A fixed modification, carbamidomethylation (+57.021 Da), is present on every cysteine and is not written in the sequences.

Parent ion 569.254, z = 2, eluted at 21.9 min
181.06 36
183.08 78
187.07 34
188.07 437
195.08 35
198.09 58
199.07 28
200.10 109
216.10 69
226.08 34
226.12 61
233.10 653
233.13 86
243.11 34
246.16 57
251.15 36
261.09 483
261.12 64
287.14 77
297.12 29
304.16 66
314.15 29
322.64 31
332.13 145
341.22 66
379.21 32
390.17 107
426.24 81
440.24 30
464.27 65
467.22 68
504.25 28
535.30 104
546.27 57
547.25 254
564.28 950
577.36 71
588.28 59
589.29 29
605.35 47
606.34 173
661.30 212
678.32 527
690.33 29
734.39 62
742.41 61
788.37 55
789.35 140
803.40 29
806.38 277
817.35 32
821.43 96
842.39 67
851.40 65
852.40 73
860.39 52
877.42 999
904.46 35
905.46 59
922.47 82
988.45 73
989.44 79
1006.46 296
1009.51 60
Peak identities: 200.10 -> int(AQ) | 233.10 -> a2 | 233.13 -> int(PY-CO) | 243.11 -> int(QN) | 261.09 -> b2 | 261.12 -> int(PY) | 287.14 -> y2-NH3 | 304.16 -> y2 | 314.15 -> int(AQN) | 332.13 -> b3 | 390.17 -> int(PYE) | 467.22 -> y3 | 546.27 -> y4-H2O | 547.25 -> y4-NH3 | 564.28 -> y4 | 661.30 -> y5-NH3 | 678.32 -> y5 | 788.37 -> y6-H2O | 789.35 -> y6-NH3 | 806.38 -> y6 | 860.39 -> y7-NH3 | 877.42 -> y7 | 988.45 -> y8-H2O | 989.44 -> y8-H2O M+1 | 1006.46 -> y8
Call: MEAQNPYER, 99%
Theoretical neutral mass: 1136.4921 Da | Cleavages seen: 7 of 8 | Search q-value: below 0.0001 | Taxon: Leishmania mexicana | Observed mass: 1136.493 Da

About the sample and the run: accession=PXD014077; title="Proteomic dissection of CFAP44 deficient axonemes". The sample originates from Leishmania mexicana MHOM/GT/2001/U1103. Conditions of this sample: strain: MHOM/GT/2001/U1103 Cas9 T7; material: flagellar skeletons (axonemes) of promastigotes; genotype: parental (Cas9 T7); extract: detergent- and salt-insoluble flagellar skeleton fraction. Enzyme: trypsin. MS instrument: Q Exactive | fragmentation: HCD.